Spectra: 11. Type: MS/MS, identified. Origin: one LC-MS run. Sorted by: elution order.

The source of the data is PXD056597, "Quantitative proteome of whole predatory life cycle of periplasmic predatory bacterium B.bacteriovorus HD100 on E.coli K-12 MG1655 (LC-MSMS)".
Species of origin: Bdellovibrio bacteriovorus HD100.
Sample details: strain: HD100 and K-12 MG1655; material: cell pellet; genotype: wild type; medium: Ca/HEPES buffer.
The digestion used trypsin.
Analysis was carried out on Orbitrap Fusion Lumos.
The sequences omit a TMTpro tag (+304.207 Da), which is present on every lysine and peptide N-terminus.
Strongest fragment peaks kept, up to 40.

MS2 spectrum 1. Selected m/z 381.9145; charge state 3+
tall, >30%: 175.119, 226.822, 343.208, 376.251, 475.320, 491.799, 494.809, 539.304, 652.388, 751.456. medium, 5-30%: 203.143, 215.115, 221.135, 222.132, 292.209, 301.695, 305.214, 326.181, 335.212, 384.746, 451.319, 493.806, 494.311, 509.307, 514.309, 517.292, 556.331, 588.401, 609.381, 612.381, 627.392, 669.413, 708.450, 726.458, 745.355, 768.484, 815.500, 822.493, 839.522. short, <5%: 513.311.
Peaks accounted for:
y1	175.119
cleaved tag	305.214
y3-NH3	326.181
y6++	335.212
y3	343.208
b1	376.251
y7++	384.746
b2	475.320
y5-NH3	539.304
y5	556.331
b3	588.401
y6-NH3	652.388
y6	669.413
y7-NH3	751.456
y7	768.484
Plausible peptides:
1) AVIGRPAR - confident, 99%

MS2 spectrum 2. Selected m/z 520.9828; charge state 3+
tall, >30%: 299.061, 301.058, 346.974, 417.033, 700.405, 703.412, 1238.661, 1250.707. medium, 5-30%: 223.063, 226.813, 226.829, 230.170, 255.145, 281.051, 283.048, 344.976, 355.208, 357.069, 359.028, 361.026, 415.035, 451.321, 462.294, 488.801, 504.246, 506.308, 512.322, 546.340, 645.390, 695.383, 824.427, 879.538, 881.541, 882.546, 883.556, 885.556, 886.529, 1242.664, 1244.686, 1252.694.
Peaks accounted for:
y2-NH3	255.145
y3-H2O	355.208
b3++	462.294
b5++	546.340
b7++	645.390
y7	695.383
y8	824.427
Plausible peptides:
1) KEGPAPTPR - fairly confident, 90%

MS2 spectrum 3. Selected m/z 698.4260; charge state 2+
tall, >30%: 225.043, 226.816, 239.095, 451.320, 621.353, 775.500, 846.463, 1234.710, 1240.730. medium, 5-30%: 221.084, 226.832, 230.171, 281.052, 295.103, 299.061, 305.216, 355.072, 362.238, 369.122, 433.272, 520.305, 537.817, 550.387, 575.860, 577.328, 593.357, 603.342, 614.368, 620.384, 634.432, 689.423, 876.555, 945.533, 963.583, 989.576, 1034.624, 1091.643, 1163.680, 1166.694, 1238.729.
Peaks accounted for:
cleaved tag	305.216
b1	362.238
b2	433.272
y1	451.320
b3	520.305
y2	550.387
a4	593.357
b4-H2O	603.342
b4	621.353
precursor-H2O++	689.423
y5	775.500
b7	846.463
y6	876.555
b8	945.533
y7	963.583
y8	1034.624
Plausible peptides:
1) GASTPGAVK - confident, 99%

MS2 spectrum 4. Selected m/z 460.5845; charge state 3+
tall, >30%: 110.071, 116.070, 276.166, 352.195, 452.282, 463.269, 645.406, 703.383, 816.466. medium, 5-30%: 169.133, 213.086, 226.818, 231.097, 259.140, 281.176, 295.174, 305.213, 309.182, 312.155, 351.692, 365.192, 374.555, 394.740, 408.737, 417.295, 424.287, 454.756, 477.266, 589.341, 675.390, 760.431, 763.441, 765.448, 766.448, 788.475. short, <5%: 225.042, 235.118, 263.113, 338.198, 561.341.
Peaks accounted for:
H immonium	110.071
y1	116.070
y2-H2O	213.086
y2	231.097
int(HP)	235.118
b2++	295.174
cleaved tag	305.213
y3-H2O	312.155
b3++	352.195
int(HNI)	365.192
b4++	408.737
a1	424.287
b1	452.282
b5++	477.266
a2	561.341
b2	589.341
a3	675.390
b3	703.383
a4	788.475
b4	816.466
Plausible peptides:
1) FHNIHPVDP - confident, 99%

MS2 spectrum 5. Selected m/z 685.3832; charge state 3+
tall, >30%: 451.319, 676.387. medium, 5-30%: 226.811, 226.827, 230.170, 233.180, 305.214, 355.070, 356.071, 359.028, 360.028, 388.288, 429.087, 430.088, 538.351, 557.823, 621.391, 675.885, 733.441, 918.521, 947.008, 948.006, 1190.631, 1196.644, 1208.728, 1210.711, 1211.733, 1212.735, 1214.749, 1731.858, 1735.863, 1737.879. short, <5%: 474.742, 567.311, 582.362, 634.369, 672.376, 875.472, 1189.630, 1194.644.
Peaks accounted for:
cleaved tag	305.214
y1	451.319
b4++	557.823
b2	567.311
y2	582.362
b6++	672.376
Plausible peptides:
1) FDKDQTEMK - fairly confident, 90%

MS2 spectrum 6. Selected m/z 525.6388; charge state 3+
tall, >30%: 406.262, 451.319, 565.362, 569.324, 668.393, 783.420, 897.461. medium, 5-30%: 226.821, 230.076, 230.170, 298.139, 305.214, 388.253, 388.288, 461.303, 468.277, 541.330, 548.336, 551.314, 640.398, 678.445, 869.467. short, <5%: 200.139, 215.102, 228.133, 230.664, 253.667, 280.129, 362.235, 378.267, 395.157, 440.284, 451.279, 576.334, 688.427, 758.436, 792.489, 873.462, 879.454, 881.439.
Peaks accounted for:
int(NL-CO)	200.139
int(VD)	215.102
int(NL)	228.133
int(DN)	230.076
cleaved tag	305.214
a1	378.267
b1	406.262
y1	451.319
a2	541.330
y2-NH3	548.336
b2-H2O	551.314
y2	565.362
b2	569.324
a3	640.398
b3	668.393
y3	678.445
b4	783.420
y4	792.489
a5	869.467
b5-H2O	879.454
b5	897.461
Plausible peptides:
1) TYVDNLNK - confident, 99%

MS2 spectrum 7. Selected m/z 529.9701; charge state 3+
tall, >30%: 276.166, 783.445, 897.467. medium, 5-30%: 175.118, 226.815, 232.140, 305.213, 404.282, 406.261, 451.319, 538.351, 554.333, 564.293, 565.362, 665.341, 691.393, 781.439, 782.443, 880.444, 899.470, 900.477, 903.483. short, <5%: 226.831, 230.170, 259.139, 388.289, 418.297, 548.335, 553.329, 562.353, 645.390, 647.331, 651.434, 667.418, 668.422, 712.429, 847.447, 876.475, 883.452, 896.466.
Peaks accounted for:
cleaved tag	305.213
b1	418.297
y1	451.319
y2-NH3	548.335
b3	562.353
y2	565.362
b4	691.393
y3	712.429
b6	876.475
Plausible peptides:
1) LSGEGQFNK - fairly confident, 90%

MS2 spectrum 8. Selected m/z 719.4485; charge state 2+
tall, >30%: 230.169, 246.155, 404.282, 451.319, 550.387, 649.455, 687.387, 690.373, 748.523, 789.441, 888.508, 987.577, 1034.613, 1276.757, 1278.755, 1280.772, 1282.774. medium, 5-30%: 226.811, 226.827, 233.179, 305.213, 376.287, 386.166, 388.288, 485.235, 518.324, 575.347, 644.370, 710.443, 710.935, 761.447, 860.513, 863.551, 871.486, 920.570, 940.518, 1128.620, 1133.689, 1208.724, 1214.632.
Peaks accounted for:
cleaved tag	305.213
a1	376.287
int(NGDV)	386.166
b1	404.282
y1	451.319
b2	518.324
y2	550.387
b3	575.347
y3	649.455
b4	690.373
precursor-H2O++	710.443
precursor-NH3++	710.935
y4	748.523
a5	761.447
b5	789.441
a6	860.513
y5	863.551
b6-NH3	871.486
b6	888.508
y6	920.570
b7	987.577
y7	1034.613
Plausible peptides:
1) VNGDVVVK - confident, 99%

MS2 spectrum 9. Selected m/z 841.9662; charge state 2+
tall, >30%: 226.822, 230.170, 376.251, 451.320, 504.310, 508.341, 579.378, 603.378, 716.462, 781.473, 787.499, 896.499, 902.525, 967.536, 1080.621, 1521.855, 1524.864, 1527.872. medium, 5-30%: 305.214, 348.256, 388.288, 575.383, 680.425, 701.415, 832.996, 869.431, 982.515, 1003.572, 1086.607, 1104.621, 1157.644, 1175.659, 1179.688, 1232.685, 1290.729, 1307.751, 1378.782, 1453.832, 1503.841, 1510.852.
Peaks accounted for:
cleaved tag	305.214
y1	451.320
y3	701.415
b5	869.431
b6	982.515
Plausible peptides:
1) TGNYELSYK - fairly confident, 90%

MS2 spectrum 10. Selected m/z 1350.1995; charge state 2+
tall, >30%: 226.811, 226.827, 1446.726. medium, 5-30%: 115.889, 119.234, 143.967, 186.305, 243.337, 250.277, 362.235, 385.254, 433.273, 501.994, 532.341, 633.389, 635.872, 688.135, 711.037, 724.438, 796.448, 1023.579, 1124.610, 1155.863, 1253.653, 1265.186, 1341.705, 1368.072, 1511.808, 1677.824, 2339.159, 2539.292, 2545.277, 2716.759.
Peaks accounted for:
b1	362.235
y3	385.254
b2	433.273
b3	532.341
b4	633.389
y6	724.438
b5	796.448
b7	1023.579
b9	1253.653
y13	1446.726
Plausible peptides:
1) GAVTYNLTEPGQYGGYPLEPLR - fairly confident, 90%

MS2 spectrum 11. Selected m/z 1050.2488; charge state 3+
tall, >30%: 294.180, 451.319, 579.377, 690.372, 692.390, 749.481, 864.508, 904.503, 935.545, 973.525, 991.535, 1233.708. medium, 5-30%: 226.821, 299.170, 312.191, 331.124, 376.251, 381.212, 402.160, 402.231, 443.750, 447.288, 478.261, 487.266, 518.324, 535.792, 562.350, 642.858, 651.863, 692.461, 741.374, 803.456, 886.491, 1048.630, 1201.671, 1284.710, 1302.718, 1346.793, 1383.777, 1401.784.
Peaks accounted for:
int(PIT-H2O)	294.180
int(IGQ)	299.170
int(PIT)	312.191
int(SGAD)	331.124
b1	376.251
b2	447.288
y1	451.319
b3	518.324
y2-NH3	562.350
y2	579.377
b5	690.372
y3	692.461
y4	749.481
b6	803.456
y5	864.508
b7-H2O	886.491
b7	904.503
y6	935.545
b8-H2O	973.525
b8	991.535
y7	1048.630
b10	1201.671
y9	1233.708
b11-H2O	1284.710
b11	1302.718
y10	1346.793
b12-H2O	1383.777
b12	1401.784
Plausible peptides:
1) AAAGDLTSPITVSGADAIGQLADGIQK - confident, 99%